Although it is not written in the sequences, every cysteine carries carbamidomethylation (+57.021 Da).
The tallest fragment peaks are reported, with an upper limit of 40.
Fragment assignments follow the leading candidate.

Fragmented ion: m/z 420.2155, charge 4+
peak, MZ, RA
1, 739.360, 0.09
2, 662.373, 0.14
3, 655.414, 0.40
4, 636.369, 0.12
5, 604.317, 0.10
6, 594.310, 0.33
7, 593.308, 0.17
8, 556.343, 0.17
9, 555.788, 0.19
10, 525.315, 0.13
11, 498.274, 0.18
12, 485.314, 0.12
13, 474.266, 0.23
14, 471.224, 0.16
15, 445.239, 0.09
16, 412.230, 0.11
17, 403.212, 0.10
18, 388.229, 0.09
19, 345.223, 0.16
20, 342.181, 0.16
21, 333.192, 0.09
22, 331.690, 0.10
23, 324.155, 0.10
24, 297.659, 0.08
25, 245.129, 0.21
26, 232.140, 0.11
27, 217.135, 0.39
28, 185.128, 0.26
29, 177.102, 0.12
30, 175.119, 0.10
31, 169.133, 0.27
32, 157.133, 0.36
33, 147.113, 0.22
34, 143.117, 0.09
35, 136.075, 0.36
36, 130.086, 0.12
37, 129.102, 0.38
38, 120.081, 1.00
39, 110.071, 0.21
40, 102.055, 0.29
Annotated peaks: 147.113 y1 | 412.230 y4 | 525.315 y5 | 662.373 y6 | 331.690 y6^2 | 388.229 y7^2 | 498.274 y9^2 | 555.788 y10^2 | 604.317 y11^2 | 403.212 y11^3 | 245.129 b2 | 342.181 b3 | 471.224 b4 | 129.102 y1-H2O | 130.086 y1-NH3 | 217.135 a2 | 324.155 internal PPE | 102.055 imm(E) | 110.071 imm(H) | 120.081 imm(F) | 136.075 imm(Y)
First choice: FPPEPN(deam)GYLHIGHAK (0.98)
PTMs: deamidation on N6
Molecular formula: C79H112N20O21
Precursor mass error: +1.1 ppm
Intensity explained: 58%
Bonds covered: 10 of 14
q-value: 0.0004
Precursor neutral mass: 1676.833 Da
Order not shown by the fragments: F1-P2, G7-Y8, G12-A14

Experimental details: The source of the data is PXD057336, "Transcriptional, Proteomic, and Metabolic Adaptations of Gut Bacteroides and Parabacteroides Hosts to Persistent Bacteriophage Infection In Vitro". enzyme=trypsin. Precursors were fragmented using HCD; instrument: Orbitrap Exploris 480.